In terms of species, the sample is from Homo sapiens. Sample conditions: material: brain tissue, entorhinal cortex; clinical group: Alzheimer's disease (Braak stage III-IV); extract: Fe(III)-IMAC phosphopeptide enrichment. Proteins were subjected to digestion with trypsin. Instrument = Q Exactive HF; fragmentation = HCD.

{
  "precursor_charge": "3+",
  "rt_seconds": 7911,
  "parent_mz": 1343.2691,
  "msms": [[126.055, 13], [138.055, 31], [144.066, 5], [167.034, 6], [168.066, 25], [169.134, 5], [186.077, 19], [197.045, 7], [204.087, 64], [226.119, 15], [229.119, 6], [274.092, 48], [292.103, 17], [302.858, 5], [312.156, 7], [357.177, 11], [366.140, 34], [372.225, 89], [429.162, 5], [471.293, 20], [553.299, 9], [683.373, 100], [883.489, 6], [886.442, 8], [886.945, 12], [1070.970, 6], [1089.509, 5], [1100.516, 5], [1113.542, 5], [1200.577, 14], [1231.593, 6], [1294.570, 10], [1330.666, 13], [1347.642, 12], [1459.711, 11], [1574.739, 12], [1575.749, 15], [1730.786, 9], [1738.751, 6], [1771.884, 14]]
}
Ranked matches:
#1 VEQPVPDHSELVEDSS(+79.97)PDSEPVDLFSDDSIPDVPQK - likely, 70%
#2 VEQPVPDHSELVEDS(+79.97)SPDSEPVDLFSDDSIPDVPQK - unlikely, 15%
The fragments leave the site open.
Protein: Reticulon-4 (RTN4, Q9NQC3)
Fragment ions for the first candidate: internal QP at 226.119, b2 at 229.119, internal VPD at 312.156, b3 at 357.177, y3 at 372.225, internal PDSE at 429.162, y4 at 471.293, b5 at 553.299, y6 at 683.373, y8 at 883.489, y16(2+) at 886.442, y16(2+) isotope at 886.945, y20(2+) at 1100.516, y10 at 1113.542, y11 at 1200.577, b11 at 1231.593, b12 at 1330.666, y12 at 1347.642, b13 at 1459.711, b14 at 1574.739, y14 at 1575.749, b16-98 at 1730.786, y16 at 1771.884